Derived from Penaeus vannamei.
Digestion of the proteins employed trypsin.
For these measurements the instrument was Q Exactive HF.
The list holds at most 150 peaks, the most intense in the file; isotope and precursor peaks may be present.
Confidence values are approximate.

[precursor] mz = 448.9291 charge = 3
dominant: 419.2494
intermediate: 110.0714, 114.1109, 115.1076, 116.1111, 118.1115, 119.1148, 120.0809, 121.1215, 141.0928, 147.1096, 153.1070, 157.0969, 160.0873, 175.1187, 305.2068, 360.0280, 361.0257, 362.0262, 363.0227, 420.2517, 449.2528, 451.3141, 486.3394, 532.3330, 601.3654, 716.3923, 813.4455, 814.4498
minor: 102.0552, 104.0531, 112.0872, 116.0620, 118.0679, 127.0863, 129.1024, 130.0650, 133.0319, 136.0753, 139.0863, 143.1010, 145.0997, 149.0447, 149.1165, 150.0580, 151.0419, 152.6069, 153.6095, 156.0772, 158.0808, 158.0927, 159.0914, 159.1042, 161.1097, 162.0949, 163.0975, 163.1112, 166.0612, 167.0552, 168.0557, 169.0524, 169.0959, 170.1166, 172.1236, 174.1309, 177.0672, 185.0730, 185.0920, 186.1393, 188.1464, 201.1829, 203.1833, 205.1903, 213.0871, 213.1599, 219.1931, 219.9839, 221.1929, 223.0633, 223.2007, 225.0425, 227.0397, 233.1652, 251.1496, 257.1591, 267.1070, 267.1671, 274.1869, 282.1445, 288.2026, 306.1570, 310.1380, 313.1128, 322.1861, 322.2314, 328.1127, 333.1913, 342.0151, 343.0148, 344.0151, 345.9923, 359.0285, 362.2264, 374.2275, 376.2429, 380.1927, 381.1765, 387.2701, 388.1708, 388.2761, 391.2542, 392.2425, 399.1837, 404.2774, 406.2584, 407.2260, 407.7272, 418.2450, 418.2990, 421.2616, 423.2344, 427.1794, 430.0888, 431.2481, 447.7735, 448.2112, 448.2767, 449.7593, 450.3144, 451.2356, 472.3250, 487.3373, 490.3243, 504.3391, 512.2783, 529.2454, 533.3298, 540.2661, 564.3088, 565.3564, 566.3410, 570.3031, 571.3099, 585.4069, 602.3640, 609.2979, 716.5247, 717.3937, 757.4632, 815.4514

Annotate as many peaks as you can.
175.1187 → y1 +R
274.1869 → y2 +V
387.2701 → y3 +L
486.3394 → y4 +V
601.3654 → y5 +D
716.3923 → y6 +D
813.4455 → y7 +P
407.2260 → y7(2+)
532.3330 → b2 +(+304.21)-NI
158.0927 → y1-17
257.1591 → y2-17
504.3391 → a2
328.1127 → int(PDD)
427.1794 → int(PDDV)
540.2661 → int(PDDVL)
112.0872 → imm R-17
114.1109 → tag reporter
115.1076 → tag reporter
116.1111 → tag reporter
118.1115 → tag reporter
119.1148 → tag reporter
121.1215 → tag reporter
388.2761 → y3 13C
407.7272 → y7(2+) 13C
602.3640 → y5 13C
717.3937 → y6 13C
814.4498 → y7 13C
815.4514 → y7 13C2

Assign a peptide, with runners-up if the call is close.
#1 (+304.21)-NIPDDVLVR [99%]

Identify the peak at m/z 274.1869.
The peak at m/z 274.1869 belongs to y2, i.e. the last 2 residues (VR), charge 1+.

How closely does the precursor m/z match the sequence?
The calculated value is m/z 448.9311, and the resulting error is -4.5 ppm.

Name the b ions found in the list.
b2.